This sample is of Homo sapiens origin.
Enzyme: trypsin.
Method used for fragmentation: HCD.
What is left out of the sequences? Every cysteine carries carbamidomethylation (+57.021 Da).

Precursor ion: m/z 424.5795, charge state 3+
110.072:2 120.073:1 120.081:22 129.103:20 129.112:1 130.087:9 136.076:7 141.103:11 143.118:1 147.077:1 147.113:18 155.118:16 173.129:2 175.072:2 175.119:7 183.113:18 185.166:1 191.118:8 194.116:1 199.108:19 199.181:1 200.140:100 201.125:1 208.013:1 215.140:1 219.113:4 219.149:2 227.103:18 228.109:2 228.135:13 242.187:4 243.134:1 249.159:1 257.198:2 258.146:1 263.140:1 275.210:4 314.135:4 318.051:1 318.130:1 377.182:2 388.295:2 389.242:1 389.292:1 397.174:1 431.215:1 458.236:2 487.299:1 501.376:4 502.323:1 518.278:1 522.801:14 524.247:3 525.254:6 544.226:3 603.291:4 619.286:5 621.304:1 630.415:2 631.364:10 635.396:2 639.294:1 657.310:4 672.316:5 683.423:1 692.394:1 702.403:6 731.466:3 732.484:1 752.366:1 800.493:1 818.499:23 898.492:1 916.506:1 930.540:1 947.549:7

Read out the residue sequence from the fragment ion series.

Given a precursor m/z of 424.5795 and a charge of 3+, the neutral mass equals 1270.717 Da.

y series, C-terminal end first, starting from the mass of water plus a proton (19.018):
y1 147.113: +128.095 = K
y2 275.210: +128.097 = K
y3 388.295: +113.085 = L/I
y4 501.376: +113.081 = L/I
y5 630.415: +129.039 = E
y6 731.466: +101.051 = T
y7 818.499: +87.033 = S
y8 947.549: +129.050 = a gap consistent with E
Going from the last y ion to the whole peptide (MH+): 324.17 = a gap that this step does not resolve

Result: [gap 324.17][gap 129.050]STELLKK, incomplete where a mass is shown. L = Leu or Ile.

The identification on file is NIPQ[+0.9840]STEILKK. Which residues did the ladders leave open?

NIP accounts for the 324.17 gap (calc. 324.180).
Q[+0.9840] accounts for the 129.050 gap (calc. 129.043).
The whole peptide comes to 1270.713 Da, against 1270.717 measured.

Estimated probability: 0.99
Ions assigned: [(200.14, "a2"), (818.50, "y7"), (129.10, "y1-H2O"), (199.11, "internal-PQ[+0.9840]-CO"), (147.11, "y1"), (227.10, "internal-PQ[+0.9840]"), (522.80, "y9++"), (228.14, "b2"), (130.09, "y1-NH3"), (947.55, "y8"), (314.14, "internal-PQ[+0.9840]S"), (501.38, "y4"), (275.21, "y2"), (657.31, "internal-PQ[+0.9840]STEI"), (242.19, "internal-LK"), (731.47, "y6"), (544.23, "internal-PQ[+0.9840]STE"), (630.42, "y5"), (388.30, "y3"), (257.20, "y2-H2O"), (431.22, "internal-STEI"), (215.14, "internal-EI-CO"), (318.13, "internal-Q[+0.9840]ST"), (243.13, "internal-EI"), (800.49, "y7-H2O")]